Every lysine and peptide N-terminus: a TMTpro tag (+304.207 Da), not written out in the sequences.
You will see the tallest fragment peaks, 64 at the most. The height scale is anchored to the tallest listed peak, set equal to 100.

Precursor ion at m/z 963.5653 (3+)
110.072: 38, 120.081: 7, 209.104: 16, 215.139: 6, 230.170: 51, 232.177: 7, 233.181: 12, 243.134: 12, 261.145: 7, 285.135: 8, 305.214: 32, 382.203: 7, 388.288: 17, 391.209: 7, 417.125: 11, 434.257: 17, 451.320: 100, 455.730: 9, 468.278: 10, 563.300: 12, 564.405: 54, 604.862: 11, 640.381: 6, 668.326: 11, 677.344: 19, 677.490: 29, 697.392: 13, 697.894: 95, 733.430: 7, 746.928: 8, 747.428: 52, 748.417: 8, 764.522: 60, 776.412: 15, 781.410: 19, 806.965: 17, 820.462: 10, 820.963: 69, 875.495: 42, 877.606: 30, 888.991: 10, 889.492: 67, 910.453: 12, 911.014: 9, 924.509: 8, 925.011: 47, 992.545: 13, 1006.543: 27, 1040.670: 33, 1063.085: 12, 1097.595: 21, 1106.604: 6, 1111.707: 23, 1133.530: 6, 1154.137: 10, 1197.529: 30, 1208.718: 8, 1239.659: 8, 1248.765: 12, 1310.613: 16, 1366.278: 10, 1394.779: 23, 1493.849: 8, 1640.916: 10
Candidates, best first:
#1 EENVKADVFHAYLSLLK	99%
Calculated monoisotopic mass: 2887.6629 Da | Precursor error: +3.9 ppm | Bond coverage: 16 of 16 | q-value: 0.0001 | Taxon: Mus musculus | Observed mass: 2887.674 Da
Identified fragments: 451.320 is y1, 564.405 is y2, 677.490 is y3, 764.522 is y4, 877.606 is y5, 1040.670 is y6, 1111.707 is y7, 1248.765 is y8, 434.257 is b1, 563.300 is b2, 677.344 is b3, 776.412 is b4, 1208.718 is b5, 604.862 is b5^2, 640.381 is b6^2, 1394.779 is b7, 697.894 is b7^2, 1493.849 is b8, 747.428 is b8^2, 1640.916 is b9, 820.963 is b9^2, 889.492 is b10^2, 925.011 is b11^2, 1006.543 is b12^2, 1063.085 is b13^2, 1106.604 is b14^2, 1097.595 is b14-H2O^2, 1154.137 is b15-H2O^2, 748.417 is a4, 209.104 is HA internal, 285.135 is FH internal, 110.072 is Imm-H, 120.081 is Imm-F, 305.214 is whole tag

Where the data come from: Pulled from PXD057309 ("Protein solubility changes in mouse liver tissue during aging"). Species sampled: Mus musculus. Sample details: run type: fraction series; material: liver; fraction: 15. The peptides result from digestion with trypsin. Instrument: Orbitrap Exploris 480 (fragmentation by HCD).